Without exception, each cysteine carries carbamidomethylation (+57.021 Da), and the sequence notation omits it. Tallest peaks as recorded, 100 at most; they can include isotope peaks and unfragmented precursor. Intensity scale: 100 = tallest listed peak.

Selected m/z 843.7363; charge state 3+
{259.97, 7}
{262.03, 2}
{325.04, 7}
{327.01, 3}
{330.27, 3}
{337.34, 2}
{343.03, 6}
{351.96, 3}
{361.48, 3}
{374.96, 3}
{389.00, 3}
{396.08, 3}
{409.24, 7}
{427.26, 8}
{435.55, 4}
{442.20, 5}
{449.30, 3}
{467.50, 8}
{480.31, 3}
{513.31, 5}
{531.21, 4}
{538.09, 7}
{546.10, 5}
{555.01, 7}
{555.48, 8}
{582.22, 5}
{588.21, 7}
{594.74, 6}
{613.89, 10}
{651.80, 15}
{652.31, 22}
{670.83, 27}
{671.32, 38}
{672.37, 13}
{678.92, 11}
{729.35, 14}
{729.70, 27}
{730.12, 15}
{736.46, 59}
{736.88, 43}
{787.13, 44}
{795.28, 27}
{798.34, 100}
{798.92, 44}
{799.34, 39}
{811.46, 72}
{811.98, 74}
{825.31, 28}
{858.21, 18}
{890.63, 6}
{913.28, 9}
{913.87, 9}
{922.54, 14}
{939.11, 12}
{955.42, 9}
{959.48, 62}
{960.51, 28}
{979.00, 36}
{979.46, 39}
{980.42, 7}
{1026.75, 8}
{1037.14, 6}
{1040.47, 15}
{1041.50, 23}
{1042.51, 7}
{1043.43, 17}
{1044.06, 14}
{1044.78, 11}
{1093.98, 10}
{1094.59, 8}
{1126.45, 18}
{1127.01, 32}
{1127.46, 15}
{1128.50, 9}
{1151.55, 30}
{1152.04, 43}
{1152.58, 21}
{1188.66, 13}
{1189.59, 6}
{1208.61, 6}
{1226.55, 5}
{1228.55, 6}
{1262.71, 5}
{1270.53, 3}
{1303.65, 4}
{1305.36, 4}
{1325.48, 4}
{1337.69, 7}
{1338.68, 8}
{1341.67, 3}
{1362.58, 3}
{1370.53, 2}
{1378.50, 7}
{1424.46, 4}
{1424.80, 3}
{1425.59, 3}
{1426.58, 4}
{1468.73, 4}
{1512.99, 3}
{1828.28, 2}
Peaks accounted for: 959.48 (y9), 480.31 (y9 2+), 1303.65 (y12 +ESK), 652.31 (y12 2+), 736.46 (y14 2+ +PA), 858.21 (y16 2+ +NE), 979.46 (y18 2+ +NQ), 1043.43 (y19 2+ +E), 1093.98 (y20 2+ +T), 729.70 (y20 3+), 1152.04 (y21 2+ +D), 343.03 (b3 +QVD), 1226.55 (b11), 613.89 (b11 2+), 913.87 (b17 2+), 427.26 (b4-NH3), 798.34 (b7-NH3), 1040.47 (b9-H2O), 1041.50 (b9-NH3), 1208.61 (b11-H2O), 825.31 (b15-H2O 2+), 1126.45 (b21-H2O 2+), 960.51 (y9 isotope), 1042.51 (b9-NH3 isotope)
Proposed peptides:
1) QVDTENQNEPAESKPASETVDLK - 0.99
Calculated monoisotopic mass: 2528.1878 Da | Intensity explained: 38% | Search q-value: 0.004 | Species: Arabidopsis thaliana | Observed mass: 2528.187 Da

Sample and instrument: Origin (species): Arabidopsis thaliana. Experimental condition: material: seedlings (2-week-old); extract: anti-GFP immunoprecipitate. Digested with trypsin. Source instrument: Orbitrap Fusion. The fragment scans are low resolution (about ±0.5 m/z).